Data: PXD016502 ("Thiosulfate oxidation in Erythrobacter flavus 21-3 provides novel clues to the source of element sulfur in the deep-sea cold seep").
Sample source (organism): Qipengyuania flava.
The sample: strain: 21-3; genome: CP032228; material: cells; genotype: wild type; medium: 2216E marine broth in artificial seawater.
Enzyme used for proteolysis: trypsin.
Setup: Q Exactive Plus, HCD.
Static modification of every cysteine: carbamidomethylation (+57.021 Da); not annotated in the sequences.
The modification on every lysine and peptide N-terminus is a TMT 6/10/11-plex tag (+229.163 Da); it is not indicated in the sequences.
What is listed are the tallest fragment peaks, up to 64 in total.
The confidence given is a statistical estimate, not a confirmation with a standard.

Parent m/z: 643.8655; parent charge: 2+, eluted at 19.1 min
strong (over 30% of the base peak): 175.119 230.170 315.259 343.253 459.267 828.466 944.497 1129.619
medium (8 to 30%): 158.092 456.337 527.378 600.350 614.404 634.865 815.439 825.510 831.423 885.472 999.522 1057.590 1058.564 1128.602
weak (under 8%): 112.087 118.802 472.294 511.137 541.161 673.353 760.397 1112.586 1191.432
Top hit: IEGALDGNIR
Confidence: near certain, 99%
Mods: only the fixed ones
Calculated monoisotopic mass: 1285.7193 Da
Mass error: -2.2 ppm
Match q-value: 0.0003
Protein: Fumarate hydratase class II (fumC, A0A5P6N9T0)
Position in protein: 215-224
Protein's organism: Qipengyuania flava
Peak assignments: y1 = 175.119, y4 = 459.267, y8 = 815.439, y9 = 944.497, b1 = 343.253, b2 = 472.294, b4 = 600.350, b6 = 828.466, b7 = 885.472, b8 = 999.522, y1-17 = 158.092, a1 = 315.259, p-18^2 = 634.865, immonium R-17 = 112.087, intact tag = 230.170